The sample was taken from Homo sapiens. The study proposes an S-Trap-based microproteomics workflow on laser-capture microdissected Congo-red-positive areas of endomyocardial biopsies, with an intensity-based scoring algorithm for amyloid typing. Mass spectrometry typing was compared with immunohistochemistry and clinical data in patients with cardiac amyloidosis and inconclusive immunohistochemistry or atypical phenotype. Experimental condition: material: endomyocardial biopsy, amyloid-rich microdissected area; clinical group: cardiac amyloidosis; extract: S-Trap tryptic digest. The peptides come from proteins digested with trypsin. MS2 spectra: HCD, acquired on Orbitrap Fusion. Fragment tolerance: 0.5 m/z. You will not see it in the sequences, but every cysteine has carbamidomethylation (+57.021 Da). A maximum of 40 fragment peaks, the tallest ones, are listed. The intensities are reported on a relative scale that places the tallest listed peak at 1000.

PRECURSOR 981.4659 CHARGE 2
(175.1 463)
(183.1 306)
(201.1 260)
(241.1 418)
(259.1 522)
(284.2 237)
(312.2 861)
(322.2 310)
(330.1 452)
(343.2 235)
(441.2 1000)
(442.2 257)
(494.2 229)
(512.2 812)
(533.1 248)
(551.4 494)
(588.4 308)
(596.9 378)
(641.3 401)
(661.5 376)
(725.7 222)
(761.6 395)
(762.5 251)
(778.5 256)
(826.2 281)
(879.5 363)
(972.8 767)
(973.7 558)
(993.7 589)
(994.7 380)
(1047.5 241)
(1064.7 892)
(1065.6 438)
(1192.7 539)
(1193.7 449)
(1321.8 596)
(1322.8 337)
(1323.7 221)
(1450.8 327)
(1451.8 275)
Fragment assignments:
y1 175.1
b2 183.1
a3 284.2
b3 312.2
y2 322.2
b4 441.2
b4 iso1 442.2
b5-H2O 494.2
b5 512.2
y9++ 533.1
y10++ 596.9
b6 641.3
y11++ 661.5
y12++ 725.7
y13++ 761.6
y14++ 826.2
precursor-H2O++ 972.8
y9-NH3 1047.5
y9 1064.7
y9 iso1 1065.6
y10 1192.7
y10 iso1 1193.7
y11 1321.8
y11 iso1 1322.8
y12 1450.8
y12 iso1 1451.8
Candidate: (-17.03)-QAEEAEEQSNVNLSKFR - firm, 99%
Modified residues: cyclisation to pyroglutamate on the N-terminus | Chemical formula: C82H128N24O32 | Mass error: +2.3 ppm | Explained intensity: 69% | Protein's organism: Homo sapiens | Order not fixed by the main ion series: Q1-A2, S9-K15